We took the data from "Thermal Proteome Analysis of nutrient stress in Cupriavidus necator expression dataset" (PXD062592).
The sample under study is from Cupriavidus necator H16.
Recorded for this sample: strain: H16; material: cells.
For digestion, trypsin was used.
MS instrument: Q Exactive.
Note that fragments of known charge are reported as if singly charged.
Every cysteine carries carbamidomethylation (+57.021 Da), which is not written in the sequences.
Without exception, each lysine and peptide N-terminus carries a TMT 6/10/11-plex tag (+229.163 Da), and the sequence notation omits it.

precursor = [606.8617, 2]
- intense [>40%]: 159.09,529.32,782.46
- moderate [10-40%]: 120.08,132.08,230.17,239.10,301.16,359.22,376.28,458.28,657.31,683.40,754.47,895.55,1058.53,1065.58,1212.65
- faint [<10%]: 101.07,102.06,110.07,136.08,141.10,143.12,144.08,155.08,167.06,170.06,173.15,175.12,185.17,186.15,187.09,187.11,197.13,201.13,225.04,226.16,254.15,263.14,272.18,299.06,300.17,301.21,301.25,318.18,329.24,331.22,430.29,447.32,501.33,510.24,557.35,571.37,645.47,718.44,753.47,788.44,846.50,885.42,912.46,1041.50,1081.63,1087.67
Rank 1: EVAPGVLWL
Chance of being right: 99%
Molecular formula: C56[13C]4H94N11[15N]O14; Bond coverage: 7 of 8; Measured neutral mass: 1211.709 Da; Peptide ends: one end was not made by the enzyme; Residues whose order the peaks leave open: P4-G5
Annotation: 102.06 imm E | 155.08 int. PG | 159.09 imm W | 230.17 whole tag | 254.15 int. PGV | 300.17 y2-H2O+ | 318.18 y2+ | 331.22 a1+ | 359.22 b1+ | 430.29 a2+ | 458.28 b2+ | 501.33 a3+ | 529.32 b3+ | 683.40 b5+ | 754.47 a6+ | 782.46 b6+ | 895.55 b7+ | 1081.63 b8+